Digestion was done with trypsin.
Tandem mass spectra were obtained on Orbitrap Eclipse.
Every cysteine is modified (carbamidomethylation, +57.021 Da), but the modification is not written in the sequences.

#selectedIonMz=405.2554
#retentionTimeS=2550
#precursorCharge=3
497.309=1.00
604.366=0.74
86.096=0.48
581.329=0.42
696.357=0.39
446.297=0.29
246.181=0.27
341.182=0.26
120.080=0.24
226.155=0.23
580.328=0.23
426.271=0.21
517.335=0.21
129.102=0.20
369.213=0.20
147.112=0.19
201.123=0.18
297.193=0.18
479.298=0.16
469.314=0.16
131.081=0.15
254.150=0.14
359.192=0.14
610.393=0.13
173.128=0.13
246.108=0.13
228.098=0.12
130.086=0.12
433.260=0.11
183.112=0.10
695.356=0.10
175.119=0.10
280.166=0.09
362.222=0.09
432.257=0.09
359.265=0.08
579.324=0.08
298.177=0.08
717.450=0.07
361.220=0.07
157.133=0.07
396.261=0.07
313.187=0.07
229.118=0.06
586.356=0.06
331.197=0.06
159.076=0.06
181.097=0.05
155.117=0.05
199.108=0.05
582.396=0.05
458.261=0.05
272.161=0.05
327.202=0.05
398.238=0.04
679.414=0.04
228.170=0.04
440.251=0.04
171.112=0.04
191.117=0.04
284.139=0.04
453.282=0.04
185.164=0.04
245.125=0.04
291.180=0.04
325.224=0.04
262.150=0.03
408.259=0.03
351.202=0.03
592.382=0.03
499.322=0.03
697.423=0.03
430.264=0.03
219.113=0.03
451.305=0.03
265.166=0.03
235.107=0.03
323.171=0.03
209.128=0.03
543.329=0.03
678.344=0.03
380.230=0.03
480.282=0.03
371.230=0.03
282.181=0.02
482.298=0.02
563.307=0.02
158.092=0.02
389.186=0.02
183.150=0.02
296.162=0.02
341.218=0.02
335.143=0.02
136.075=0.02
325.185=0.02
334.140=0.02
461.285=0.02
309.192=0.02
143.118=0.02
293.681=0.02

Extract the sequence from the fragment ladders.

A neutral mass of 1212.744 Da follows from the precursor at m/z 405.2554 with charge 3+.

y series, reading in from the C-terminus, initial value water plus a proton (19.018):
y1 147.112: +128.094 = K
y2 246.181: +99.069 = V
y3 359.265: +113.084 = L/I
y4 446.297: +87.032 = S
y5 517.335: +71.038 = A
y6 604.366: +87.031 = S
y7 717.450: +113.084 = L/I
MH+ exceeds the last y ion by 496.30, corresponding to a gap, left open

In the b series, reading runs from the N-terminus and begins at a proton (1.007):
b2 226.155: +225.148 = a gap (could be K + P, in either order)
b3 327.202: +101.047 = T
b4 426.271: +99.069 = V
b5 497.309: +71.038 = A
b6 610.393: +113.084 = L/I
b7 697.423: +87.030 = S

Putting the steps together: (225.148 Da)TVALSASLVK. This is not a full sequence. L = Leu or Ile.

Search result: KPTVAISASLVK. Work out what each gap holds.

225.148 Da is KP, whose residues add up to 225.148.
Calculated mass 1212.744 Da; observed 1212.744 Da.

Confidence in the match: firm, 99%
Annotated peaks: 497.31 b(5); 604.37 y(6); 86.10 Imm-L/I; 446.30 y(4); 246.18 y(2); 226.16 b(2); 426.27 b(4); 517.34 y(5); 129.10 y(1)-H2O; 369.21 int. PTVA; 147.11 y(1); 201.12 int. TV; 479.30 b(5)-H2O; 469.31 a(5); 131.08 int. SA-CO; 254.15 int. TVA-H2O; 359.19 int. ISAS; 610.39 b(6); 173.13 int. TV-CO; 246.11 int. SAS; 228.10 int. SAS-H2O; 130.09 y(1)-NH3; 183.11 int. TV-H2O; 280.17 int. PTV-H2O; 359.27 y(3); 298.18 int. PTV; 717.45 y(7); 586.36 y(6)-H2O; 159.08 int. SA; 181.10 int. PT-H2O; 199.11 int. PT; 582.40 a(6); 272.16 int. TVA; 327.20 b(3); 679.41 b(7)-H2O; 228.17 y(2)-H2O; 171.11 int. VA; 408.26 b(4)-H2O; 592.38 b(6)-H2O; 499.32 y(5)-H2O; 697.42 b(7); 209.13 b(2)-NH3; 543.33 y(11)++; 480.28 b(5)-NH3; 371.23 int. VAIS; 482.30 int. PTVAI; 309.19 b(3)-H2O; 143.12 int. VA-CO; 293.68 y(6)-H2O++